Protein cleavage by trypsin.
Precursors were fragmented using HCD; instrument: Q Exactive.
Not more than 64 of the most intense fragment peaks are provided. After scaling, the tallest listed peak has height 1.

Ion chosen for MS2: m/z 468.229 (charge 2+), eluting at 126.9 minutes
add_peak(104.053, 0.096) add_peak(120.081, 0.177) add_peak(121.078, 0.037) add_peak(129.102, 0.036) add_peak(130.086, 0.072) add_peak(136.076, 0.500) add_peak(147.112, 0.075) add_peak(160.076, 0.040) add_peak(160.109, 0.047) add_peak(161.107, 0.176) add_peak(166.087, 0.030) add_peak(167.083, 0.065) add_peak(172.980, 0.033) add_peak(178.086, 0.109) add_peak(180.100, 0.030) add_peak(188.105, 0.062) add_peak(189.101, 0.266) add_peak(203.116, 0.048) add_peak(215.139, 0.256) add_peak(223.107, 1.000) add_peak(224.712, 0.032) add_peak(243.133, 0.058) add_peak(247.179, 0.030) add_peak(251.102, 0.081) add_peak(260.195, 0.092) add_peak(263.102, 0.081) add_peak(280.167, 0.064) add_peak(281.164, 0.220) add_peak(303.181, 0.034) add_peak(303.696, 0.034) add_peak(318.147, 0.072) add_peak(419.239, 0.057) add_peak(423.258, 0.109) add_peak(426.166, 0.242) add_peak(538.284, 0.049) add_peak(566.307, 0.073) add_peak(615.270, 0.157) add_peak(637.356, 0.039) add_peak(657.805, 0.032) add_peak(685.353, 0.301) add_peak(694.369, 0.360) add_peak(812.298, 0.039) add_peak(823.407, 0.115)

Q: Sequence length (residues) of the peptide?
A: Length: 7 residues.

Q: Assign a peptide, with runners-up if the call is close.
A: SYFDYIK, near certain, 99%

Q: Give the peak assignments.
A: 147.112 y1 +K, 260.195 y2 +I, 423.258 y3 +Y, 538.284 y4 +D, 685.353 y5 +F, 251.102 b2 +SY, 129.102 y1-18, 130.086 y1-17, 223.107 a2, 263.102 internal FD, 426.166 internal YFD, 120.081 immonium F, 136.076 immonium Y

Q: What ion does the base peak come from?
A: m/z 223.107: a2, the first 2 residues (SY), charge 1+, minus CO.

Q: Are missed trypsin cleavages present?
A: There are none.